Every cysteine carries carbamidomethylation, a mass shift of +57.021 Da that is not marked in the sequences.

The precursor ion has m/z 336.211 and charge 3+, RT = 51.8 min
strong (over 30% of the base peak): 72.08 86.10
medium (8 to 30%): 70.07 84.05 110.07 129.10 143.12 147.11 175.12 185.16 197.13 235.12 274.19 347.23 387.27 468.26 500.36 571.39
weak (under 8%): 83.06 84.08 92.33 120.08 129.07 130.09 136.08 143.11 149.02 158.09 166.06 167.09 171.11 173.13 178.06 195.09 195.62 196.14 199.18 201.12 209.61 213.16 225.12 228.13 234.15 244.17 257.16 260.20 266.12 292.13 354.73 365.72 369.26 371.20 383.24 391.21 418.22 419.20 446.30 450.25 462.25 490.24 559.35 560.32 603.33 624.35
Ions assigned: immonium V = 72.08; immonium Q-NH3 = 84.05; immonium L/I = 86.10; immonium H = 110.07; int. LG-CO = 143.12; y1-NH3+ = 158.09; int. GH-CO = 167.09; int. LG = 171.11; y1+ = 175.12; int. LV-CO = 185.16; int. GH = 195.09; b4-H2O++ = 209.61; int. LV = 213.16; b2-NH3+ = 225.12; y2-NH3+ = 257.16; int. GHA = 266.12; y2+ = 274.19; y6++ = 354.73; y3-H2O+ = 369.26; y7++ = 383.24; y3+ = 387.27; b4-H2O+ = 418.22; b4-NH3+ = 419.20; b5-NH3+ = 490.24; y4+ = 500.36; y5+ = 571.39; b6-NH3+ = 603.33
Leading candidate: QLGHALLVR (firm, 99%)
Modified residues: none | Elemental formula: C45H79N15O11 | Explained intensity: 60% | Bonds covered: 7 of 8 | Protein: Integrin beta-7 (Itgb7, P26011) | Taxon: Mus musculus | Stretches of unproven order: Q1-L2

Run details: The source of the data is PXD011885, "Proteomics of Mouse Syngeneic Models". Sampled organism(s): Mus musculus. Conditions of this sample: strain: LLCsr; tumor type: lung cancer; extract: membrane-enriched fraction. Proteins were proteolysed with trypsin. Tandem mass spectra were obtained on Q Exactive by means of HCD fragmentation.